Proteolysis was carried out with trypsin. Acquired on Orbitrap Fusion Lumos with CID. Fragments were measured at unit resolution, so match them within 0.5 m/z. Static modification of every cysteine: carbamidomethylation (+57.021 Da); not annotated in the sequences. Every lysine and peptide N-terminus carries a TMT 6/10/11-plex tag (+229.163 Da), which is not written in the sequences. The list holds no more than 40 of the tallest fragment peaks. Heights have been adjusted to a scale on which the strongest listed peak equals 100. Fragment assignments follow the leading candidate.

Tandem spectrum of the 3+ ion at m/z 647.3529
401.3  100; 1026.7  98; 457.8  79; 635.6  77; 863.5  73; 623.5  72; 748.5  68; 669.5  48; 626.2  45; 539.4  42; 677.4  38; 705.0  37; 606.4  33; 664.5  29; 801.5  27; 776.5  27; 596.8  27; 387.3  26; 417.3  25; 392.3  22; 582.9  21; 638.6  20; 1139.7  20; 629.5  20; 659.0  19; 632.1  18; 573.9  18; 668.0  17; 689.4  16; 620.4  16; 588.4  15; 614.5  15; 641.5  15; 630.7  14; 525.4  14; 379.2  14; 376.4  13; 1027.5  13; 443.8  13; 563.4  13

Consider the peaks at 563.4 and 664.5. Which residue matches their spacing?
With a residue mass of 101.0, threonine (T) matches the gap of 101.1.

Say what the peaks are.
y5: 588.4
y6: 689.4
y7: 776.5
y8: 863.5
y9: 1026.7
y10: 1139.7
b3: 563.4
b4: 664.5
b5: 801.5
b5²⁺: 401.3
b6²⁺: 457.8
b7²⁺: 539.4
b8²⁺: 582.9
b9²⁺: 626.2
b8-H2O²⁺: 573.9
b10-H2O²⁺: 668.0
precursor-H2O³⁺: 641.5
y9 13C: 1027.5

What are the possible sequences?
LGYTHLYSSTQVSVR
ID confidence: 0.99

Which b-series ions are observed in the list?
b3, b4, b5, b6, b7, b8 and b9.

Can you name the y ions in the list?
y5, y6, y7, y8, y9 and y10.